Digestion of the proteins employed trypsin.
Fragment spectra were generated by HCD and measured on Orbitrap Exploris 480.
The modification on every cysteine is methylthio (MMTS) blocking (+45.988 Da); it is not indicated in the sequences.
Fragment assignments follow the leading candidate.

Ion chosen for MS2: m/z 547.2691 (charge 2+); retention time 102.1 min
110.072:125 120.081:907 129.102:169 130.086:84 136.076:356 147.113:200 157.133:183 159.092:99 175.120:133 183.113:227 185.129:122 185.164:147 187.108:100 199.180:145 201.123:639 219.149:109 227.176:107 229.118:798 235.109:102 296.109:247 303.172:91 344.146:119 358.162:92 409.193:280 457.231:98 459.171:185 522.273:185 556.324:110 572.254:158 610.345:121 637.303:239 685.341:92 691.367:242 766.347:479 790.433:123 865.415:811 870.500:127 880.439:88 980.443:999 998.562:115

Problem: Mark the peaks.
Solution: {"y1": 147.113, "y2": 296.109, "y3": 409.193, "y4": 522.273, "y5": 637.303, "y6": 766.347, "y7": 865.415, "y8": 980.443, "b2": 229.118, "b4": 457.231, "b5": 572.254, "b6": 685.341, "y1-H2O": 129.102, "y1-NH3": 130.086, "a2": 201.123, "internal IL-CO": 199.180, "internal IL": 227.176, "internal DVE": 344.146, "internal EDI": 358.162, "internal DVED": 459.171}

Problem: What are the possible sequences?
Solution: IDVEDILCK (99%)

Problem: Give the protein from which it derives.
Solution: TBC1 domain family, member 15 (Tbc1d15, F7EZ89), residues 598 to 606.

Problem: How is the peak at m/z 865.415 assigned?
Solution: m/z: 865.415 | Ion: y7 | Description: the last 7 residues (VEDILCK), charge 1+

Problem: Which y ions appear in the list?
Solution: y1, y2, y3, y4, y5, y6, y7 and y8.